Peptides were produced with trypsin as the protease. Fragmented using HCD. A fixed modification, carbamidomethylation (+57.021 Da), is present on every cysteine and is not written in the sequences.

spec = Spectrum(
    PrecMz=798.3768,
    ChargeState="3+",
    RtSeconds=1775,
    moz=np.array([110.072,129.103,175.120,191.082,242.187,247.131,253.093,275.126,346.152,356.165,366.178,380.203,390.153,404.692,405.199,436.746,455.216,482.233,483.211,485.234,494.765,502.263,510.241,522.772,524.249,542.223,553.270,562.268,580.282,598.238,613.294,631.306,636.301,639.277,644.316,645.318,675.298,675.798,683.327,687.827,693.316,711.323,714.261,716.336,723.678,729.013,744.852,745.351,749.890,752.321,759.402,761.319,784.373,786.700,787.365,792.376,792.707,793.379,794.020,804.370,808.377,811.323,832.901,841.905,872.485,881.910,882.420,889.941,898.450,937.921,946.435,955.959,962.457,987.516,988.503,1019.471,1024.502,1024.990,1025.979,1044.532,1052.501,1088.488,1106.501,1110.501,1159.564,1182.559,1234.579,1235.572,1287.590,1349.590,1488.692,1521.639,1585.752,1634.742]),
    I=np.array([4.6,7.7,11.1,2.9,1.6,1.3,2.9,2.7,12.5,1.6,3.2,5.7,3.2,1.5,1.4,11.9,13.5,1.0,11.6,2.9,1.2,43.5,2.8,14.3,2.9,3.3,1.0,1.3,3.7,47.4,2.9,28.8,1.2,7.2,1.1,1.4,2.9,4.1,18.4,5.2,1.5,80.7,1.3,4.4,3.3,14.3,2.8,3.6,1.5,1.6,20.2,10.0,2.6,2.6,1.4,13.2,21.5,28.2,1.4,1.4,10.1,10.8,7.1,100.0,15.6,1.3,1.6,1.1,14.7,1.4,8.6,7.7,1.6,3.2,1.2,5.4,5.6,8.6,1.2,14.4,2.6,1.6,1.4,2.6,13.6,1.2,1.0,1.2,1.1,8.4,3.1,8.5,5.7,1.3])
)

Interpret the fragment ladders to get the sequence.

Taking the precursor at m/z 798.3768 with its charge of 3+, we get a neutral mass of 2392.109 Da.

Series: y; read from: C-terminus; start: water plus a proton (19.018):
y1 175.120: +156.102 = R
y? 502.263: +327.143 = residues left unassigned
y? 631.306: +129.043 = E
y? 759.402: +128.096 = K
y? 872.485: +113.083 = L/I
y? 987.516: +115.031 = D
y? 1044.532: +57.016 = G
y? 1159.564: +115.032 = D
y? 1488.692: +329.128 = residues left unassigned
y? 1585.752: +97.060 = P
Last y ion to whole peptide (MH+): 807.36 = residues left unassigned

With a proton (1.007) as the starting point, the b ladder from the N-terminus reads:
b? 346.152: +345.145 = residues left unassigned
b? 483.211: +137.059 = H
b? 598.238: +115.027 = D
b? 711.323: +113.085 = L/I
b? 808.377: +97.054 = P
b? 962.457: +154.080 = perhaps G + P (order unknown)
b? 1019.471: +57.014 = G
b? 1106.501: +87.030 = S
b? 1349.590: +243.089 = perhaps D + Q, or E + N, or G + W (order unknown)
b? 1521.639: +172.049 = perhaps D + G (order unknown)

Joining the ladders at b 962.457 and y 1488.692: 57.03 = G
Joining the ladders at b 1106.501 and y 1159.564: 128.06 = Q

Together the steps give <345.145>HDLPPGGSQDGDLKE<327.143>R, with each open stretch written as its mass. L stands for leucine or isoleucine, which have the same mass.

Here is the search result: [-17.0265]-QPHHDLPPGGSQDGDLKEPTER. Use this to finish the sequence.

345.145 Da is [-17.0265]-QPH, whose residues add up to 345.144.
327.143 Da is PTE, whose residues add up to 327.143.
Its calculated mass is 2392.104 Da, and the precursor gives 2392.109.

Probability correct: 0.99
Marked peaks:
175.120 y1
502.263 y4
631.306 y5
759.402 y6
380.203 y6(2+)
872.485 y7
436.746 y7(2+)
987.516 y8
1044.532 y9
522.772 y9(2+)
1159.564 y10
580.282 y10(2+)
644.316 y11(2+)
687.827 y12(2+)
716.336 y13(2+)
1488.692 y14
744.852 y14(2+)
1585.752 y15
793.379 y15(2+)
841.905 y16(2+)
898.450 y17(2+)
955.959 y18(2+)
729.013 y20(3+)
346.152 b3
483.211 b4
598.238 b5
711.323 b6
356.165 b6(2+)
808.377 b7
404.692 b7(2+)
962.457 b9
1019.471 b10
510.241 b10(2+)
1106.501 b11
1349.590 b13
675.298 b13(2+)
1521.639 b15
761.319 b15(2+)
881.910 b17(2+)
946.435 b18(2+)
485.234 y4-17
613.294 y5-18
784.373 y15-18(2+)
832.901 y16-18(2+)
889.941 y17-17(2+)
191.082 b2-18
693.316 b6-18
1088.488 b11-18
752.321 b15-18(2+)
937.921 b18-17(2+)
455.216 a4
683.327 a6
792.376 prec-18(3+)
792.707 prec-17(3+)
242.187 internal-LK
247.131 internal-HH-28
253.093 internal-HD
275.126 internal-HH
366.178 internal-HDL
390.153 internal-HHD
524.249 internal-PPGGSQ
542.223 internal-PGGSQD
110.072 imm H
675.798 b13(2+) isotope
745.351 y14(2+) isotope